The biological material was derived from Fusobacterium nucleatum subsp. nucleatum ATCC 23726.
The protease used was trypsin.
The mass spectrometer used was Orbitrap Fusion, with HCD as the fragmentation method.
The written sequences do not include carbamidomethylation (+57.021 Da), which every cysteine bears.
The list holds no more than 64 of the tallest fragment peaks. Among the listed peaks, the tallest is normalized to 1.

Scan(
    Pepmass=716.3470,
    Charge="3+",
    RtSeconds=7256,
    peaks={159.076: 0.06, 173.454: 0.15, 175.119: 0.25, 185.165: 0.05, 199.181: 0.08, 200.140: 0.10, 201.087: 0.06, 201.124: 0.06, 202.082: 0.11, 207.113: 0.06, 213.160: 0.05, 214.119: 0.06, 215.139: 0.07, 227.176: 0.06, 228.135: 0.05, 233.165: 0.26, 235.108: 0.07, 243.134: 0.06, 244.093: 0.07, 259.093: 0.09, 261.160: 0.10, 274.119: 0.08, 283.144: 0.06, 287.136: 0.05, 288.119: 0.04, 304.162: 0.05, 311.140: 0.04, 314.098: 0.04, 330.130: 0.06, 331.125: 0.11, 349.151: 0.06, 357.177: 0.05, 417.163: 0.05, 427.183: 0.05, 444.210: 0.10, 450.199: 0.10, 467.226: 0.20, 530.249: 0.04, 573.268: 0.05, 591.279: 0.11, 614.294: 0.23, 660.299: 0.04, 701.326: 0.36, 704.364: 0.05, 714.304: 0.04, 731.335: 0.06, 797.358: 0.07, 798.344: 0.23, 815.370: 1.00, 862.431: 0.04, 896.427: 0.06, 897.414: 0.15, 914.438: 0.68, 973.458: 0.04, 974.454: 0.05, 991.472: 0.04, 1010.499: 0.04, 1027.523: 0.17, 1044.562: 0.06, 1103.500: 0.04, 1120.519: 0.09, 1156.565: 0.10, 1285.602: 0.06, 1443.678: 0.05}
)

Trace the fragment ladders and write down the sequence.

Precursor m/z = 716.3470, charge = 3+, neutral mass = 2146.019 Da.

y series, C-terminal end first, starting from the mass of water plus a proton (19.018):
y1 175.119: +156.101 = R
y2 304.162: +129.043 = E
y3 467.226: +163.064 = Y
y4 614.294: +147.068 = F
y5 701.326: +87.032 = S
y6 815.370: +114.044 = N
y7 914.438: +99.068 = V
y8 1027.523: +113.085 = L/I
y9 1156.565: +129.042 = E
y10 1285.602: +129.037 = E
y12 1443.678: +158.076 = maybe A + S, or G + T; order not shown
Final y -> MH+: 703.35 = a gap (residues unknown)

b-ion ladder, read starting at the N-terminus, from a single proton (1.007):
b2 261.160: +260.153 = maybe F + L/I; order not shown
b? 591.279: +330.119 = a gap (residues unknown)
b? 704.364: +113.085 = L/I
b? 862.431: +158.067 = maybe A + S, or G + T; order not shown
b? 991.472: +129.041 = E
b? 1120.519: +129.047 = E

Putting the steps together: [260.153][330.119]L[158.067]EELVNSFYER. This is not a full sequence. Read L as L or I.

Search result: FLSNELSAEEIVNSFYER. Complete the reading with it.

The gap of 260.153 is FL, calculated 260.152.
The gap of 330.119 is SNE, calculated 330.118.
The gap of 158.067 is SA, calculated 158.069.
Whole peptide: calculated 2146.022 Da, measured 2146.019.

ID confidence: 99%
Peak annotations: y6+ (815.370), y7+ (914.438), y5+ (701.326), a2+ (233.165), y1+ (175.119), y4+ (614.294), y6-NH3+ (798.344), y3+ (467.226), y8+ (1027.523), y7-NH3+ (897.414), int SNE (331.125), b5+ (591.279), int SN (202.082), y9+ (1156.565), int LSNE (444.210), y3-NH3+ (450.199), b2+ (261.160), int EE (259.093), b10+ (1120.519), y6-H2O+ (797.358), int EL-CO (215.139), int NE (244.093), int SF (235.108), int EL (243.134), int SF-CO (207.113), int FY-CO (283.144), y10+ (1285.602), int AE (201.087), int NSF (349.151), int LS (201.124), int VN (214.119), y7-H2O+ (896.427), int SA (159.076), int AEE (330.130), int SAEE (417.163), b9-NH3+ (974.454), y2+ (304.162), y12+ (1443.678), int IV-CO (185.165), b6+ (704.364), y2-NH3+ (287.136), int IV (213.160), b5-H2O+ (573.268), int NEL (357.177), b9-H2O+ (973.458), b8+ (862.431), y8-NH3+ (1010.499), b9+ (991.472), b10-NH3+ (1103.500), int SAE (288.119), int FY (311.140)